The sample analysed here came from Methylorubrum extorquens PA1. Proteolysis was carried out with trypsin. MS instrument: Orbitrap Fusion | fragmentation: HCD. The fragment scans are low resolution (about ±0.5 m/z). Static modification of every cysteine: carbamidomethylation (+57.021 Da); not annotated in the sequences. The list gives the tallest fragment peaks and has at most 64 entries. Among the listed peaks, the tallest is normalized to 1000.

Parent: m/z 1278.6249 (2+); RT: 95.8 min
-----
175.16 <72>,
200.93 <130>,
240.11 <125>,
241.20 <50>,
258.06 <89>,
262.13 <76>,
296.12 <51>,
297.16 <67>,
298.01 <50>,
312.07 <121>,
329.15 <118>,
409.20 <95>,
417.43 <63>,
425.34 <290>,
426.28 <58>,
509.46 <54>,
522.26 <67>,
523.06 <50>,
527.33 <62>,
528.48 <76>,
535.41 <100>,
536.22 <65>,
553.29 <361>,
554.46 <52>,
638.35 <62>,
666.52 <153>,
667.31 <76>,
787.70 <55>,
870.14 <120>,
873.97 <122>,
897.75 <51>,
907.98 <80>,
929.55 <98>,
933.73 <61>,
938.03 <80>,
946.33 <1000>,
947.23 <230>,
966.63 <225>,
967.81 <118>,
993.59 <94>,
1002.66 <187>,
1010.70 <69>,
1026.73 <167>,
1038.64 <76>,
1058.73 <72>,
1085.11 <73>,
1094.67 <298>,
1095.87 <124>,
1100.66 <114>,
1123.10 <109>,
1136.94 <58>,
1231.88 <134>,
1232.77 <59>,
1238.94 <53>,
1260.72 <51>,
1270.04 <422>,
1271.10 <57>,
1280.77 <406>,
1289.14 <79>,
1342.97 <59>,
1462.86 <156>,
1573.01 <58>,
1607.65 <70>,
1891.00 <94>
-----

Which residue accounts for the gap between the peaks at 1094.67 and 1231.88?
A residue mass of 137.06, that of histidine (H), matches the observed gap of 137.21.

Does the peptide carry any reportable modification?
Yes, this peptide has cyclisation to pyroglutamate on the N-terminus.

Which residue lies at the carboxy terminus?
That is arginine (R).

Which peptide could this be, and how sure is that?
1. (-17.03)-QLAEQIPSTTSADHGAPFAEIFSR (99%)

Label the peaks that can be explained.
175.16  y1
262.13  y2
409.20  y3
522.26  y4
966.63  y8
1094.67  y10
1231.88  y11
897.75  y17^2
1891.00  y18
946.33  y18^2
1002.66  y19^2
296.12  b3
425.34  b4
553.29  b5
666.52  b6
1462.86  b14
993.59  y19-18^2
535.41  b5-18
933.73  b9-18
1573.01  b16-18
638.35  a6
1270.04  precursor-18^2
426.28  b4 13C
554.46  b5 13C
967.81  y8 13C
1232.77  y11 13C

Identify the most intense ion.
That's y18^2 at m/z 946.33, in other words the last 18 residues (PSTTSADHGAPFAEIFSR), charge 2+.

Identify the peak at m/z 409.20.
Peak at m/z 409.20, assigned y3: the last 3 residues (FSR), charge 1+.